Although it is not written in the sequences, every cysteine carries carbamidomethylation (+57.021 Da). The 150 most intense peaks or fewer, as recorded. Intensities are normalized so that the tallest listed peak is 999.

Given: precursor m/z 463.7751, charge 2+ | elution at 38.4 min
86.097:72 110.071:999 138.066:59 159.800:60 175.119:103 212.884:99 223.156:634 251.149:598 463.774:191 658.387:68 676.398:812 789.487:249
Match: HLSTILSR, probable
Formula: C40H71N13O12
Precursor mass error: +1.2 ppm
Share of listed intensity explained: 94%
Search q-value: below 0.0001
Measured neutral mass: 925.536 Da
Peaks accounted for: imm(L/I) = 86.097, imm(H) = 110.071, y1 = 175.119, a2 = 223.156, b2 = 251.149, parent^2 = 463.774, y6-H2O = 658.387, y6 = 676.398, y7 = 789.487

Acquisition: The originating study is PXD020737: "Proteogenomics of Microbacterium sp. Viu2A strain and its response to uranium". Sample: Microbacterium sp. The sample: strain: Viu2A. The peptides come from proteins digested with trypsin. The measurements were made on Q Exactive HF.